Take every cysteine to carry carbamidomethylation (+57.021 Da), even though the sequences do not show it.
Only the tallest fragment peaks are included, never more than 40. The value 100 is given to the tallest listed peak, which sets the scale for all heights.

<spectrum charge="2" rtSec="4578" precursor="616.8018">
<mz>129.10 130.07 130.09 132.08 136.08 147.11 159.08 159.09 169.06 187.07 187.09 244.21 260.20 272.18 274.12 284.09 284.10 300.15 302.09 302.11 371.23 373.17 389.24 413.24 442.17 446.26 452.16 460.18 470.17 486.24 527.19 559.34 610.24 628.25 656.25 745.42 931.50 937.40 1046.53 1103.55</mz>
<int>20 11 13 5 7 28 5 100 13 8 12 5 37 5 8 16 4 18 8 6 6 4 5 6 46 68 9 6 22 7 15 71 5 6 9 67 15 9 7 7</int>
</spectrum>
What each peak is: y1-H2O+ = 129.10; y1-NH3+ = 130.09; y1+ = 147.11; a2+ = 159.08; W immonium = 159.09; b2-H2O+ = 169.06; b2+ = 187.07; y2+ = 260.20; internal-DW-CO = 274.12; b3-H2O+ = 284.09; internal-LGE = 300.15; b3+ = 302.09; internal-DW = 302.11; y3-H2O+ = 371.23; internal-WW = 373.17; y3+ = 389.24; internal-LGEL = 413.24; y4+ = 446.26; b4-H2O+ = 470.17; internal-WLGE = 486.24; y5+ = 559.34; b5-H2O+ = 656.25; y6+ = 745.42; y7+ = 931.50; y8+ = 1046.53; y9+ = 1103.55
Plausible peptides:
1. EGDWWLGELK (confidence 0.99)
Modifications: none; Theoretical neutral mass: 1231.5873 Da; Mass error: +1.4 ppm; Intensity explained: 80%; Bond coverage: 9 of 9; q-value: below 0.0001; Protein: SH3 domain protein (EHI_187770, C4M9I2); Location: 336-345; Species: Entamoeba histolytica; Measured neutral mass: 1231.589 Da; Residues whose order the peaks leave open: none

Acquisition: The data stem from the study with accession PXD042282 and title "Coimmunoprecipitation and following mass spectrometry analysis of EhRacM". The sample material stems from Entamoeba histolytica HM-1:IMSS. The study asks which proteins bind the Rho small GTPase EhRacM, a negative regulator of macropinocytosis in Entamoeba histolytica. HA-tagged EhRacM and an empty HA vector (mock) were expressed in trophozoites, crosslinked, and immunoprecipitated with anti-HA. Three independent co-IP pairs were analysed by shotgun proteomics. Experimental condition: strain: HM-1:IMSS; material: trophozoites; genotype: HA-EhRacM overexpression; treatment: DSP crosslinking; medium: BIS medium; extract: anti-HA co-immunoprecipitation eluate. Digest: trypsin. What were the spectra measured on? Orbitrap Fusion Lumos.